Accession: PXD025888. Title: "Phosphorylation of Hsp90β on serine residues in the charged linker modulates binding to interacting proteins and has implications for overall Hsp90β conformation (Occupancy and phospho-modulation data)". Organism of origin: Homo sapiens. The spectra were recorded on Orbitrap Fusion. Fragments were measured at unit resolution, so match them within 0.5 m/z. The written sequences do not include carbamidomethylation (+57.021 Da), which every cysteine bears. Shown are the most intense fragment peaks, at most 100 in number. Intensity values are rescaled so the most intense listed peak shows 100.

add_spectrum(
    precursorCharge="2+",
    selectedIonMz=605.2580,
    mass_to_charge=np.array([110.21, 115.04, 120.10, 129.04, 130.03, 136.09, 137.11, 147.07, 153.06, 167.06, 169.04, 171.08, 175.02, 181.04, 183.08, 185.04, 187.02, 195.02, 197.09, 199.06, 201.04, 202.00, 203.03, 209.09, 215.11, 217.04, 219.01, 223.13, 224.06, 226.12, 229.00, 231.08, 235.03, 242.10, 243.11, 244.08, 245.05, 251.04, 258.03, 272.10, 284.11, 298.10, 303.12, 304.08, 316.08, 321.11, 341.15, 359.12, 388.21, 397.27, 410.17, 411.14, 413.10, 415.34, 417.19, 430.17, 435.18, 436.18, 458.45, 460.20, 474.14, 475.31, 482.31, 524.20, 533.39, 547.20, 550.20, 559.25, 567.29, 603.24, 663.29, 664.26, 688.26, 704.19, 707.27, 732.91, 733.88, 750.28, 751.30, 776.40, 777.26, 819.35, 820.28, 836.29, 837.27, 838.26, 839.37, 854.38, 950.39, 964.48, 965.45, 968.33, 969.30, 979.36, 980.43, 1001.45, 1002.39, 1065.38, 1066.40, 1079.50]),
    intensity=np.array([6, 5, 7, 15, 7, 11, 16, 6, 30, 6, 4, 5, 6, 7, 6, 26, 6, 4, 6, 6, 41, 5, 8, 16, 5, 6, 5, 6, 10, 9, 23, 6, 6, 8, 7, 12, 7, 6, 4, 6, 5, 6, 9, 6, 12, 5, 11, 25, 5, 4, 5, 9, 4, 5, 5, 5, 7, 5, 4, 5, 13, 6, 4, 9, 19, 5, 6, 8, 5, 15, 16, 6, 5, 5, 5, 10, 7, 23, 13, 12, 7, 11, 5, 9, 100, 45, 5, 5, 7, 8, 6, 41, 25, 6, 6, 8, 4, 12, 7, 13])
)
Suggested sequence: GSPMSFEDSSR(+10) [almost certain, 99%]
Elemental formula: C42[13C]6H74N10[15N]4O20S | Error: +0.6 ppm | Taxon: Homo sapiens | Residues the ladder does not order: G1-S2
Annotated peaks: 185.04 -> y(1), 272.10 -> y(2), 359.12 -> y(3), 474.14 -> y(4), 603.24 -> y(5), 750.28 -> y(6), 837.27 -> y(7), 968.33 -> y(8), 1065.38 -> y(9), 533.39 -> y(9)^2+, 242.10 -> b(3), 460.20 -> b(5), 167.06 -> y(1)-H2O, 341.15 -> y(3)-H2O, 819.35 -> y(7)-H2O, 950.39 -> y(8)-H2O, 524.20 -> y(9)-H2O^2+, 224.06 -> b(3)-H2O, 120.10 -> immonium F, 751.30 -> y(6) isotope, 838.26 -> y(7) isotope, 969.30 -> y(8) isotope, 1066.40 -> y(9) isotope